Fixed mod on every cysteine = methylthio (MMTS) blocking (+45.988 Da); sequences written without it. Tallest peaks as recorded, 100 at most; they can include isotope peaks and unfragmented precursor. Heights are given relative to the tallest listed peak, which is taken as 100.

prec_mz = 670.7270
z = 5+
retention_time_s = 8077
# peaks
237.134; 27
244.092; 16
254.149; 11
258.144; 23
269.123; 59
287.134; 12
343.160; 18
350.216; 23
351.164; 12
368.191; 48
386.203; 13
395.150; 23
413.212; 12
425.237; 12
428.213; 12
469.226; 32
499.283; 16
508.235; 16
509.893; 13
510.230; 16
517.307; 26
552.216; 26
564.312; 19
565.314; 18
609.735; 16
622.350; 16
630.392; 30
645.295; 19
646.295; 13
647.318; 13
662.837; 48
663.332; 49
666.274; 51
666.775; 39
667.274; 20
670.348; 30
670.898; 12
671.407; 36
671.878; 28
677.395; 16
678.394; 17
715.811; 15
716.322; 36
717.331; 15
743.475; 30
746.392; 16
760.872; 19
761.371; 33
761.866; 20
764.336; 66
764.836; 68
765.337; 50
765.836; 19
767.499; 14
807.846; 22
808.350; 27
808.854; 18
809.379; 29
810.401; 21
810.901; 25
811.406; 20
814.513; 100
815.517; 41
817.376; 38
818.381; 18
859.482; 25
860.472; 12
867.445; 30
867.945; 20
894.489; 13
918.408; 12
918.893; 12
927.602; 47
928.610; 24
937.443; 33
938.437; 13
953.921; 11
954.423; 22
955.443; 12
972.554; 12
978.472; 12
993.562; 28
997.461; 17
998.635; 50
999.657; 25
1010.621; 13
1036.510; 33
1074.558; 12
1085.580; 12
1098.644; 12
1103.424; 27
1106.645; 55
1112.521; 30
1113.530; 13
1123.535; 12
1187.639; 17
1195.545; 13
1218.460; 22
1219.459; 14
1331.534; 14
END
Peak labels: [(395.150, "y3"), (508.235, "y4"), (645.295, "y5"), (716.322, "y6"), (817.376, "y7"), (954.423, "y8"), (1103.424, "y9"), (552.216, "y9++"), (1218.460, "y10"), (609.735, "y10++"), (1331.534, "y11"), (666.274, "y11++"), (715.811, "y12++"), (764.336, "y13++"), (509.893, "y13+++"), (807.846, "y14++"), (287.134, "b3"), (386.203, "b4"), (499.283, "b5"), (269.123, "b3-H2O"), (368.191, "b4-H2O"), (425.237, "internal-PVLD"), (510.230, "y13+++ isotope"), (646.295, "y5 isotope"), (666.775, "y11++ isotope"), (667.274, "y11++ 2nd isotope"), (717.331, "y6 isotope"), (764.836, "y13++ isotope"), (765.337, "y13++ 2nd isotope"), (765.836, "y13++ 3rd isotope"), (808.350, "y14++ isotope"), (808.854, "y14++ 2nd isotope"), (818.381, "y7 isotope"), (1219.459, "y10 isotope")]
Ranked matches:
1) NATVIVLNHPGQISAGYSPVLDCHTAHIACR - firm, 99%
Molecular formula: C143H229N43O42S4 | Calculated mass: 3348.5988 Da | Mass error: -0.1 ppm | Share of listed intensity explained: 37% | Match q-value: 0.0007 | Protein: Elongation factor 1-alpha (TEF1, P02994) | Residues: 339-369 | Organism: Saccharomyces cerevisiae | Observed mass: 3348.599 Da | Cleavage: one end was not made by the enzyme

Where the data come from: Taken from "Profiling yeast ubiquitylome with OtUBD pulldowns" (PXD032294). The sample under study is from Saccharomyces cerevisiae. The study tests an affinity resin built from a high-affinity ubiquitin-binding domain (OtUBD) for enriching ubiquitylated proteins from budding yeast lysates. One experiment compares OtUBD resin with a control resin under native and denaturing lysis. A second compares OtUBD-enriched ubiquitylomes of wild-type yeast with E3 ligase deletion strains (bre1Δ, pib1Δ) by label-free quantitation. Conditions of this sample: material: whole cell lysate, affinity pulldown eluate; medium: YPD; time: mid-exponential phase. Digest: trypsin. Data were collected on Q Exactive.